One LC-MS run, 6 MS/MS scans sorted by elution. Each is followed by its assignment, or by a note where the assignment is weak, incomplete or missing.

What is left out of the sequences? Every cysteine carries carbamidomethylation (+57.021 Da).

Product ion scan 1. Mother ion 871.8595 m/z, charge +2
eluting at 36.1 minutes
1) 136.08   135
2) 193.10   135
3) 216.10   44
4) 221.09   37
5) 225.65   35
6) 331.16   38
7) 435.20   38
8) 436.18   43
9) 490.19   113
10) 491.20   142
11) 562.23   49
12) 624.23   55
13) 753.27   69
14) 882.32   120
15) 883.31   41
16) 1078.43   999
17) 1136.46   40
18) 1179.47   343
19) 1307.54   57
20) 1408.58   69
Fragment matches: nothing assigned
Leading candidate: unidentified

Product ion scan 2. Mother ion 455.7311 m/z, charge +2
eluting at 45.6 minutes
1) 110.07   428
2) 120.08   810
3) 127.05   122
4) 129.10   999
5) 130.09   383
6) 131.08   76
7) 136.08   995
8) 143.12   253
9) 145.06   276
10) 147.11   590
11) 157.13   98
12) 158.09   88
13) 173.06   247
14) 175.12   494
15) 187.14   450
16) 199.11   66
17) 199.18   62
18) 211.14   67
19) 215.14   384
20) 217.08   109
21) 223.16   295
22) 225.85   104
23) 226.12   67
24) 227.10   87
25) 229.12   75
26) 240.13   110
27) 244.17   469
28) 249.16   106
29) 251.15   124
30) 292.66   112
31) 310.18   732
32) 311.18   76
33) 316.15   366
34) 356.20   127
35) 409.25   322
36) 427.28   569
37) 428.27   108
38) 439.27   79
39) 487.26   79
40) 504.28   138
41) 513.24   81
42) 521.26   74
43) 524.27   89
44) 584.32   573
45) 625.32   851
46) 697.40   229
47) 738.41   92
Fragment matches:
mz,ion
147.11,y_1
310.18,y_2
409.25,y_3
524.27,y_4
625.32,y_5
738.41,y_6
173.06,b_2
129.10,y_1-H2O
130.09,y_1-NH3
145.06,a_2
316.15,TDV internal
136.08,Imm-Y
Leading candidate: DGLTDVYK (prob. 95%)
Molecular formula: C40H63N9O15
Precursor mass error: +3.6 ppm
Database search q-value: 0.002

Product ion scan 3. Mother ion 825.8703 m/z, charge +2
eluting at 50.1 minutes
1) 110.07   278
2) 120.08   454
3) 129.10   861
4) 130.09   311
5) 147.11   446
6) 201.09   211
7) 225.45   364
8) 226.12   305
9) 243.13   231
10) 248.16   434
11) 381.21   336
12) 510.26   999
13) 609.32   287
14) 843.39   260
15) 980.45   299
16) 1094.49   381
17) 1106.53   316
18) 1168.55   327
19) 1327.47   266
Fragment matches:
mz,ion
147.11,y_1
248.16,y_2
843.39,y_7
980.45,y_8
1094.49,y_9
201.09,b_2
129.10,y_1-H2O
130.09,y_1-NH3
110.07,Imm-H
120.08,Imm-F
Leading candidate: EAENINHFDGEFTK (prob. 90%)
Molecular formula: C72H103N19O26
Precursor mass error: -3.7 ppm
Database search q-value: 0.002

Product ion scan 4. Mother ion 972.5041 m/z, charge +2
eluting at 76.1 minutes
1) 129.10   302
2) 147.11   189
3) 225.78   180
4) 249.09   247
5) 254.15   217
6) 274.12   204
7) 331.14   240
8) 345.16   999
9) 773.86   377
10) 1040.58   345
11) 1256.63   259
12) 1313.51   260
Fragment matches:
mz,ion
147.11,y_1
1040.58,y_10
1256.63,y_12
274.12,b_2
345.16,b_3
129.10,y_1-H2O
331.14,CAV internal
Leading candidate: LCAVMLDTGGPELQVVNK (prob. 90%)
Molecular formula: C83H142N22O27S2
Precursor mass error: +4.1 ppm
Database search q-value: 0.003

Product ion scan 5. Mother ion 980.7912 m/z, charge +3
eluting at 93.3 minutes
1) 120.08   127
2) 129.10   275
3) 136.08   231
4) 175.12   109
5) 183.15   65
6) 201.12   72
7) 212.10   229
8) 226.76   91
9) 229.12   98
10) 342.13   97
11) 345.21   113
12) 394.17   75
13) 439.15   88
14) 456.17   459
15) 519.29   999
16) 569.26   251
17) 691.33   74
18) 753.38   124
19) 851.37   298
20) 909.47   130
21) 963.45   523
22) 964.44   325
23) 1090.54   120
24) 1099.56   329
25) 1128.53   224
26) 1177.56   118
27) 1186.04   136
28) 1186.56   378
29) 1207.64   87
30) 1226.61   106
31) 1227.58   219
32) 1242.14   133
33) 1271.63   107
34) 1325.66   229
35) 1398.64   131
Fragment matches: nothing assigned
Leading candidate: unidentified

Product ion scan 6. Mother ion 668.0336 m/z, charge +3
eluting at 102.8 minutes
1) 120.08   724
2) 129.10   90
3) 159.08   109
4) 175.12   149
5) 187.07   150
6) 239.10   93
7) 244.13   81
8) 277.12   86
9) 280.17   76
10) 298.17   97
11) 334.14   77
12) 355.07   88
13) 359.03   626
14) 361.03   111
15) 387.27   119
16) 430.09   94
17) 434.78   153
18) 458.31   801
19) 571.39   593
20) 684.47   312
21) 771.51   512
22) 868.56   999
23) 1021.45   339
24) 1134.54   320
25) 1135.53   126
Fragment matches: nothing assigned
Leading candidate: no confident match

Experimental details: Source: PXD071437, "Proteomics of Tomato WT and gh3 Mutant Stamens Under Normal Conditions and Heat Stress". The biological source of the sample is Solanum lycopersicum. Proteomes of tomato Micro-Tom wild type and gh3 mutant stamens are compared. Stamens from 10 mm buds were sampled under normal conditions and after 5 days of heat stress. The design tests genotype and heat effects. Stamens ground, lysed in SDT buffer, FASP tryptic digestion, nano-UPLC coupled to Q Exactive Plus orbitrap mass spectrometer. The sample: strain: Micro-Tom; material: stamens from 10 mm floral buds. The digesting enzyme was trypsin.